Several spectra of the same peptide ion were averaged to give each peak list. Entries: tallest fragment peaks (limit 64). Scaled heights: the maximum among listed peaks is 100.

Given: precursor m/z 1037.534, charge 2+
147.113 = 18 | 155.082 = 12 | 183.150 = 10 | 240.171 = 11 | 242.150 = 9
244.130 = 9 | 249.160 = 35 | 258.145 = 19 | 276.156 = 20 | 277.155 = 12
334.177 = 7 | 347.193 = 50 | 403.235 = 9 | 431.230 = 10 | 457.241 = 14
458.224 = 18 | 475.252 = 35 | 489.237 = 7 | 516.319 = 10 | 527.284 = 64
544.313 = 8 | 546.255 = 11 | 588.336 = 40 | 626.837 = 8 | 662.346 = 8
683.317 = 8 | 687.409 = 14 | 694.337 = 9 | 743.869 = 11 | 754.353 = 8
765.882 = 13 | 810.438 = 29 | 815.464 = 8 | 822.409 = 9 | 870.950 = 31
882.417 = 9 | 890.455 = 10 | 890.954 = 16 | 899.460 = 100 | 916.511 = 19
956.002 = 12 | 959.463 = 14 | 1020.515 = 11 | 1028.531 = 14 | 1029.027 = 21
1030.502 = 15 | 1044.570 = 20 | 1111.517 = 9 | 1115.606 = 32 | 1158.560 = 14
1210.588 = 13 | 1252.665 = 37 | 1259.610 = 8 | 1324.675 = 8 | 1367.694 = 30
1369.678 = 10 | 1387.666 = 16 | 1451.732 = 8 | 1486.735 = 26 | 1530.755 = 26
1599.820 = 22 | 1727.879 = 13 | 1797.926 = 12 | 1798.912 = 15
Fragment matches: 147.113 y(1), 155.082 int GP, 242.150 int LQ, 249.160 a(2), 258.145 y(2)-18, 276.156 y(2), 277.155 b(2), 334.177 b(3), 347.193 y(3), 403.235 a(4), 431.230 b(4), 457.241 y(4)-18, 458.224 y(4)-17, 475.252 y(4), 489.237 int PIYD, 516.319 a(5), 544.313 b(5), 588.336 y(5), 626.837 y(11)^2, 687.409 y(6), 694.337 b(12)^2, 743.869 b(13)^2, 765.882 y(13)^2, 815.464 y(7), 822.409 b(7), 870.950 y(15)^2, 890.455 y(16)-18^2, 890.954 b(16)-18^2, 899.460 y(16)^2, 916.511 y(8), 956.002 y(17)^2, 959.463 b(8), 1028.531 parent-18^2, 1029.027 parent-17^2, 1030.502 b(9), 1044.570 y(9), 1115.606 y(10), 1158.560 b(10), 1252.665 y(11), 1259.610 b(11), 1367.694 y(12), 1387.666 b(12), 1486.735 b(13), 1530.755 y(13), 1599.820 b(14), 1727.879 b(15), 1797.926 y(16), 1798.912 b(16)
Top hit: YIGPIYDHAQTQVLQAEK (confidence 0.99)
Mods: none
Elemental formula: C94H144N24O29
Monoisotopic mass: 2073.0531 Da
Residues whose order the peaks leave open: none

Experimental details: The origin of the sample is Escherichia coli. Fragmentation method: HCD.